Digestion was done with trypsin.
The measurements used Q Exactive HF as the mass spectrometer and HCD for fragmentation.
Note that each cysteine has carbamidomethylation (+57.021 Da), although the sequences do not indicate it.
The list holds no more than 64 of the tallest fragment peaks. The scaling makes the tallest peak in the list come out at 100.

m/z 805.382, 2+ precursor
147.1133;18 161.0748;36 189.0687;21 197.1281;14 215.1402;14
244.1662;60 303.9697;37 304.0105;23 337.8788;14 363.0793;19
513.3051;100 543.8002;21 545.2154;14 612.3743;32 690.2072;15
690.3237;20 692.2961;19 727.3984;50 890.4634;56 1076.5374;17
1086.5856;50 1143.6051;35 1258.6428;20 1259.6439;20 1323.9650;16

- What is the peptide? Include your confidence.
  GMYDGPVYDVPATPK 99%

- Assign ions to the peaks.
  y1 147.1133
a2 161.0748
b2 189.0687
internal-PV 197.1281
y2 244.1662
y5 513.3051
y10++ 543.8002
y6 612.3743
y7 727.3984
y8 890.4634
y10 1086.5856
y11 1143.6051
y12 1258.6428
y12 13C 1259.6439

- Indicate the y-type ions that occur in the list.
  y1, y2, y5, y6, y7, y8, y10, y11 and y12.

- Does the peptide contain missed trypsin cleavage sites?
  No, none.

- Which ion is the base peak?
  m/z 513.3051, ion y5, the last 5 residues (PATPK), charge 1+.